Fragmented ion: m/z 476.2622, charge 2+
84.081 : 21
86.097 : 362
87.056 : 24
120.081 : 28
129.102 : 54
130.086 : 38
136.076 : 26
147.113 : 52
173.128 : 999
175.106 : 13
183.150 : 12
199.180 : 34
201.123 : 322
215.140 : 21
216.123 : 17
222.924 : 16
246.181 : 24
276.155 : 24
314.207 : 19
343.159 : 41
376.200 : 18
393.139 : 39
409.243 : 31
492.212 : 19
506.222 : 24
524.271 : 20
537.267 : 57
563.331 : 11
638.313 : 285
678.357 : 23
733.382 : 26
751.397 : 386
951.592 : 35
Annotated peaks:
- Imm-K-NH3, 84.081
- Imm-L/I, 86.097
- Imm-F, 120.081
- y1-H2O, 129.102
- y1-NH3, 130.086
- y1, 147.113
- a2, 173.128
- b2, 201.123
- LT internal, 215.140
- y2, 276.155
- b3, 314.207
- y7++, 376.200
- y5, 537.267
- y6, 638.313
- y7-H2O, 733.382
- y7, 751.397
Best candidate: SLLTGGFEK
Confidence: 99%
Not ruled out: none found
Mods: none
Elemental formula: C43H70N10O14
Error: +2.7 ppm
Bonds covered: 5 of 8
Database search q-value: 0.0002
Observed mass: 950.510 Da

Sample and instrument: The material is from Arabidopsis thaliana. Conditions of this sample: strain: Col-0; material: root; treatment: biotin 150 µM, 1 h; extract: streptavidin pull-down of biotinylated proteins. Enzyme used for proteolysis: trypsin. The measurements were made on Q Exactive HF. Fragments with a clear isotope pattern were recalculated as singly charged ions.